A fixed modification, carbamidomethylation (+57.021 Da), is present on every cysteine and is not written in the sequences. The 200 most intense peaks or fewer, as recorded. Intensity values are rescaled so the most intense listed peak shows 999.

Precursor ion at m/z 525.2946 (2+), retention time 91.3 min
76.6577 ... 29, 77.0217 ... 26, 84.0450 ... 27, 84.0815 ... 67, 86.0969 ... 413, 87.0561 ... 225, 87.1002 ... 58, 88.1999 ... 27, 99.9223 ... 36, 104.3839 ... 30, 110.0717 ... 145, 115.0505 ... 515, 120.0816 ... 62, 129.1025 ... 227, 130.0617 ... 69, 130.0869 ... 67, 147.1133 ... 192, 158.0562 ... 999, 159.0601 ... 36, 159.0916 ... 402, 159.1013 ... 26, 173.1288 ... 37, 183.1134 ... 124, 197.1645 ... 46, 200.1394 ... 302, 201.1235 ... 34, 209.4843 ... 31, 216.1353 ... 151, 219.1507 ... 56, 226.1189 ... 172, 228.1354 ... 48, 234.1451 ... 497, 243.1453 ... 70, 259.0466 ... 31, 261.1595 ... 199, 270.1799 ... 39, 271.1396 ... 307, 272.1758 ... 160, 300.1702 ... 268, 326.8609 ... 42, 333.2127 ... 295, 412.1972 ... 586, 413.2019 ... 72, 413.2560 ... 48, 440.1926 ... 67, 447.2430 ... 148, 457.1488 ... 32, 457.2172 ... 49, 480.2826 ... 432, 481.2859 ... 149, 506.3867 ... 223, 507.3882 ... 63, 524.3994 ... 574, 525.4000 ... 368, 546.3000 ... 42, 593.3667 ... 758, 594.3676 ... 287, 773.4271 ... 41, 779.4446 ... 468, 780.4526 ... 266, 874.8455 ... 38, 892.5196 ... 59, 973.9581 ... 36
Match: [Carbamyl]-NLWIFVSK
Confidence: secure
Close rivals: -
Mods: carbamylation on the N-terminus | Molecular formula: C51H76N12O12 | Monoisotopic mass: 1048.5706 Da | Share of listed intensity explained: 64% | Cleavages seen: 7 of 7 | Measured neutral mass: 1048.575 Da | Order not shown by the fragments: none
Interpreted peaks: imm K-NH3 (84.08) | imm L/I (86.10) | imm N (87.06) | imm L/I isotope (87.10) | imm F (120.08) | y1-H2O (129.10) | a1 (130.06) | y1-NH3 (130.09) | y1 (147.11) | b1 (158.06) | b1 isotope (159.06) | imm W (159.09) | y2-H2O (216.14) | y2 (234.15) | a2 (243.15) | int IF (261.16) | b2 (271.14) | int LW-CO (272.18) | int LW (300.17) | y3 (333.21) | int LWI (413.26) | b3-NH3 (440.19) | b3 (457.22) | y4 (480.28) | y4 isotope (481.29) | y5 (593.37) | y5 isotope (594.37) | y6 (779.44) | y6 isotope (780.45) | y7 (892.52)

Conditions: The sample comes from Homo sapiens. Sample conditions: strain: U2OS; treatment: untreated; time: 0 h; extract: His10-SUMO-2 conjugate purification (denaturing). Proteolysis was carried out with trypsin. Which fragmentation method? HCD.